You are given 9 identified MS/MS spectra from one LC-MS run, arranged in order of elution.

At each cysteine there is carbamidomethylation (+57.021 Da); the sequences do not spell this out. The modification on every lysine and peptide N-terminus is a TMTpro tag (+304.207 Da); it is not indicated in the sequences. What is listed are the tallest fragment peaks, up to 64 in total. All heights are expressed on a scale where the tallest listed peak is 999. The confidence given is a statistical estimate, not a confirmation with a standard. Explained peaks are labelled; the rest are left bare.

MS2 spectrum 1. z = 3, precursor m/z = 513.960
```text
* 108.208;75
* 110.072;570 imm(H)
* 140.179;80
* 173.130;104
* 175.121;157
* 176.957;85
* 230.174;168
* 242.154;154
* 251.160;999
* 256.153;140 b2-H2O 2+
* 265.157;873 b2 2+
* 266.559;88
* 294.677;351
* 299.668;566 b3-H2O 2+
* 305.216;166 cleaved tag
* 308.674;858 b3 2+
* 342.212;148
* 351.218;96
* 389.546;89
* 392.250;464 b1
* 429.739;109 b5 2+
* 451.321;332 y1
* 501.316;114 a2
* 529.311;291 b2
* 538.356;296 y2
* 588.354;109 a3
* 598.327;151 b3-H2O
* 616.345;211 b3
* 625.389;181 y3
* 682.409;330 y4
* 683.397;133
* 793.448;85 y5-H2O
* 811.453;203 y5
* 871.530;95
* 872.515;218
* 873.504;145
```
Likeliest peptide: SHSLEGSSK
Conf.: 0.99
PTMs: only the fixed ones
Theoretical neutral mass: 1538.8550 Da
Share of listed intensity explained: 66%

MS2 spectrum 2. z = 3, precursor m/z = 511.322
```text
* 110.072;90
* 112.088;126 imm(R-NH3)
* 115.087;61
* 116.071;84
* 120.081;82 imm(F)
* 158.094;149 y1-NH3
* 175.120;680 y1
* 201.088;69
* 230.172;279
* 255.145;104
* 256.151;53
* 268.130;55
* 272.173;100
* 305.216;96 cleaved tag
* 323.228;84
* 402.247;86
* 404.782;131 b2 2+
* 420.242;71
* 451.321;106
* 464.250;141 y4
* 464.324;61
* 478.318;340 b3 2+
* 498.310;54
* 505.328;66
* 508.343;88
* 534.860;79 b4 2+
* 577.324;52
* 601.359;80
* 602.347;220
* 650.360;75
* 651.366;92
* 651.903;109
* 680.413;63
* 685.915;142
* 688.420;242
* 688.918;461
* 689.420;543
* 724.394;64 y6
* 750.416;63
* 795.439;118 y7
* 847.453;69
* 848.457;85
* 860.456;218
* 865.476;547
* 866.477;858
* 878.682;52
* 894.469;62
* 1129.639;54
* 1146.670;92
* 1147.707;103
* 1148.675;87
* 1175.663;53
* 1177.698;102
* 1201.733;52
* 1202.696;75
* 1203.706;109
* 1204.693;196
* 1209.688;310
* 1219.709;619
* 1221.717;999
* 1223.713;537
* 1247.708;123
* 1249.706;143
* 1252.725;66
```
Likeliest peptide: KAFITSTR
Conf.: 0.99
PTMs: only the fixed ones
Theoretical neutral mass: 1530.9379 Da
Share of listed intensity explained: 18%

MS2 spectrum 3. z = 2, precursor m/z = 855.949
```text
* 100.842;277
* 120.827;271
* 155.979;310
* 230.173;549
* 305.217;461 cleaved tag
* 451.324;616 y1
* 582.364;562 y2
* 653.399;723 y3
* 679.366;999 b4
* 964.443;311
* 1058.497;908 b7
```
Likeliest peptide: TSADYTDAMK
Conf.: 0.90
PTMs: only the fixed ones
Theoretical neutral mass: 1709.8791 Da
Share of listed intensity explained: 71%

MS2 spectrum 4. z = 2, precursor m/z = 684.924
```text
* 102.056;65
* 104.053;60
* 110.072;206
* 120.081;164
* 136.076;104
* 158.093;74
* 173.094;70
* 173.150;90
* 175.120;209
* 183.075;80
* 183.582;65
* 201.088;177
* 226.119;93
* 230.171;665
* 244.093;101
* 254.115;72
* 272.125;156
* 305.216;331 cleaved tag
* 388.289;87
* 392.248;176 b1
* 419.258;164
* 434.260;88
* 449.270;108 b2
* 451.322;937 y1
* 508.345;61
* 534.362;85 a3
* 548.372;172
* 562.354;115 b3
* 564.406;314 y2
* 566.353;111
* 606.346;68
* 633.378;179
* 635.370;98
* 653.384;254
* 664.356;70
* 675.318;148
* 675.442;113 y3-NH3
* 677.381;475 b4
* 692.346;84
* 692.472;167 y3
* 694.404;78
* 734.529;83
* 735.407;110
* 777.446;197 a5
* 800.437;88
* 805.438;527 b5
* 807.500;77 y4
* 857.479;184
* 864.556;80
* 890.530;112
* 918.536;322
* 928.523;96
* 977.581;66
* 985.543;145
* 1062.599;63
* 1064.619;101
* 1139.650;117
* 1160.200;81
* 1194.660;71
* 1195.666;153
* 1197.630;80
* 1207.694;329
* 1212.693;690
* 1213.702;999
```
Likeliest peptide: SGLDQIK
Conf.: 0.99
PTMs: only the fixed ones
Theoretical neutral mass: 1367.8270 Da
Share of listed intensity explained: 31%

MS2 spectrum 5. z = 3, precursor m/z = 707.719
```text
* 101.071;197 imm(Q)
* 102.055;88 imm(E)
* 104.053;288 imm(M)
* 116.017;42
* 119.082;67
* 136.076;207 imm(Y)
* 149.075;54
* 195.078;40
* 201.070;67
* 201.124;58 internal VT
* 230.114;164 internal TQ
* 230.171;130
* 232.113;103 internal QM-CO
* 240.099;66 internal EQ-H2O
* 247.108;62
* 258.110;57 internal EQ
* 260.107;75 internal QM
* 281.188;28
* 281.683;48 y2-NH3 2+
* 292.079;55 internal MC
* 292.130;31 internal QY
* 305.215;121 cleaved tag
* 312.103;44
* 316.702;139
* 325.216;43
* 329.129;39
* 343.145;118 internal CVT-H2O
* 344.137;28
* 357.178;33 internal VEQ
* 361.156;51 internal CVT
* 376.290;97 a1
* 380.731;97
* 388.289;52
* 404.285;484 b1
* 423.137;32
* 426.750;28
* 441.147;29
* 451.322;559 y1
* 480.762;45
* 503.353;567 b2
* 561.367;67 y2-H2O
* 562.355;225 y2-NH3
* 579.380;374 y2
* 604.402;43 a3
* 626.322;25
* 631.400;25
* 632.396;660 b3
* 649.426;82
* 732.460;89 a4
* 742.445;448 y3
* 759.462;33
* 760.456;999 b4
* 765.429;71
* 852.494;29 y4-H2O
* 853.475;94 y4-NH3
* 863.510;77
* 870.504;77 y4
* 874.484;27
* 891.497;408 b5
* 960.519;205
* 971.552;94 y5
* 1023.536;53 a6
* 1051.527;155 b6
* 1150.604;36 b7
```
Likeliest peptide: VVEQMCVTQYQK
Conf.: 0.99
PTMs: only the fixed ones
Theoretical neutral mass: 2120.1255 Da
Share of listed intensity explained: 82%

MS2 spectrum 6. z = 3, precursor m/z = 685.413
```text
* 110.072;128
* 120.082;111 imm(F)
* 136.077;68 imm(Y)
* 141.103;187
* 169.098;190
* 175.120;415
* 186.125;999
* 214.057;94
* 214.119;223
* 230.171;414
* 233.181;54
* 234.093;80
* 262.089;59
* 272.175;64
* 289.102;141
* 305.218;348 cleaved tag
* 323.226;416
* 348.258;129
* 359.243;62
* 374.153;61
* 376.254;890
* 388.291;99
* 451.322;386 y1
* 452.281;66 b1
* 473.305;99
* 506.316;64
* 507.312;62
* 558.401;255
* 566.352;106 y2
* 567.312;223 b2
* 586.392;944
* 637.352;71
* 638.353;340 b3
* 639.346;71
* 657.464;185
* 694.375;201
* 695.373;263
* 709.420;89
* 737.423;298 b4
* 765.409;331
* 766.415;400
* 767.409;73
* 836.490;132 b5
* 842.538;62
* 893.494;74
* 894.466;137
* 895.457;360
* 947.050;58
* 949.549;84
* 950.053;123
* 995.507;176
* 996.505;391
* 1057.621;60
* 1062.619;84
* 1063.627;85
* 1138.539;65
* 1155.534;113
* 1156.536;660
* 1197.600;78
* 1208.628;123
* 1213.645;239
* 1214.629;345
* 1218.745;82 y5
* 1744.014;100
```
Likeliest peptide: FDAVVGYKDK
Conf.: 0.90
PTMs: only the fixed ones
Theoretical neutral mass: 2053.2030 Da
Share of listed intensity explained: 16%

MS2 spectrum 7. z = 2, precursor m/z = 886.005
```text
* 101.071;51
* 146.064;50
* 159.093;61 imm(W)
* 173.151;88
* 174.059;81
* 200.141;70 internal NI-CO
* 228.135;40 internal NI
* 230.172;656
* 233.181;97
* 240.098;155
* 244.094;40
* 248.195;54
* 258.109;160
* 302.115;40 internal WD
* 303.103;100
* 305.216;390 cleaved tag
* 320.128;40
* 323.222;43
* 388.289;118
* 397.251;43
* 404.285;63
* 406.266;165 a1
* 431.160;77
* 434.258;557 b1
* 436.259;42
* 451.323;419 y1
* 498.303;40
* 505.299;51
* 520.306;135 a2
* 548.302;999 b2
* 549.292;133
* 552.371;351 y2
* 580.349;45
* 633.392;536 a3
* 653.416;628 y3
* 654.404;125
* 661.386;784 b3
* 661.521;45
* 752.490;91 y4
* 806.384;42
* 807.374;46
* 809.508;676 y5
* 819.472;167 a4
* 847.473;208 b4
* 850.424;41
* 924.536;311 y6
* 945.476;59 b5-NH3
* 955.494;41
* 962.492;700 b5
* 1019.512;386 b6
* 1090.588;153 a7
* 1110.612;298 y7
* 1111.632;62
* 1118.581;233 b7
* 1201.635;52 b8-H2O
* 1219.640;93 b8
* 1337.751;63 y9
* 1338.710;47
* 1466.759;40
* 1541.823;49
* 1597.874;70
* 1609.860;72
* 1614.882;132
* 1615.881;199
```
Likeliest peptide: ENIWDGVTTK
Conf.: 0.99
PTMs: only the fixed ones
Theoretical neutral mass: 1769.9809 Da
Share of listed intensity explained: 73%

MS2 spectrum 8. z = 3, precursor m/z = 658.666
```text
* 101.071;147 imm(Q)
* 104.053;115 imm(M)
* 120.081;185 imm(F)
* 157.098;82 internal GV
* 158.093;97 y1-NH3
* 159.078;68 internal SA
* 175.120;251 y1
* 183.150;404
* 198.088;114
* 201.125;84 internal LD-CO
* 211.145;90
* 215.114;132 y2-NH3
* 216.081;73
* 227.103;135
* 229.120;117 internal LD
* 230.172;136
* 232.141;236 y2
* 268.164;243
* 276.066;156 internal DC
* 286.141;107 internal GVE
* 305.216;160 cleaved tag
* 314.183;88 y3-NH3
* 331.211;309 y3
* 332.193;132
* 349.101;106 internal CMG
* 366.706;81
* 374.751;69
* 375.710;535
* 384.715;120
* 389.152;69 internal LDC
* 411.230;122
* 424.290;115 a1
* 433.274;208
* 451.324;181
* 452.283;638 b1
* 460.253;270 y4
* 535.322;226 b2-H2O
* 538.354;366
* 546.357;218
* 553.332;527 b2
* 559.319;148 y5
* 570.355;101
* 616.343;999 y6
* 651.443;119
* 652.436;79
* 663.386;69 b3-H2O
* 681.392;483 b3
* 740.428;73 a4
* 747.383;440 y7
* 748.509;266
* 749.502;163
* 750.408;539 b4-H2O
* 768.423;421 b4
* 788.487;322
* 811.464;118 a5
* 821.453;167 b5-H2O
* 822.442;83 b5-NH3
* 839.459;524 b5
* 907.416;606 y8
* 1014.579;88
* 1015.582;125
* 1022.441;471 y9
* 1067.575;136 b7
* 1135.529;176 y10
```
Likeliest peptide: FTQSALDCMGVEVGR
Conf.: 0.99
PTMs: only the fixed ones
Theoretical neutral mass: 1972.9671 Da
Share of listed intensity explained: 68%

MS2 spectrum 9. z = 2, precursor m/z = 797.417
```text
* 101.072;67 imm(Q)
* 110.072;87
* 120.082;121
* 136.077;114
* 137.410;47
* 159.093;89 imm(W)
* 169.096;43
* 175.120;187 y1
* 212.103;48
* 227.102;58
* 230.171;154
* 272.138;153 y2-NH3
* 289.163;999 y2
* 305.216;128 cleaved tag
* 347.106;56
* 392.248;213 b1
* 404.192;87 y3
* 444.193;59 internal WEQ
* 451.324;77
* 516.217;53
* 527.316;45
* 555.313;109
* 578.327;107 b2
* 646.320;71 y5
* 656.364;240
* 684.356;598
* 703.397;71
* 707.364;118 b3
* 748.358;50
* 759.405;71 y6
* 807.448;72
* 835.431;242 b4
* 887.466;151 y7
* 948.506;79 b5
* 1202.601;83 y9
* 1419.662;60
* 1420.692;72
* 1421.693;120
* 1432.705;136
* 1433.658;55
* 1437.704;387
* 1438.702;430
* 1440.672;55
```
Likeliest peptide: SWEQLLEDNR
Conf.: 0.99
PTMs: only the fixed ones
Theoretical neutral mass: 1592.8119 Da
Share of listed intensity explained: 46%

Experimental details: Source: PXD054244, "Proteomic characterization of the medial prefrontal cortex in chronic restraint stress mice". Sample: Mus musculus. Experimental condition: material: medial prefrontal cortex. The digesting enzyme was trypsin. The instrument used was Orbitrap Fusion Lumos.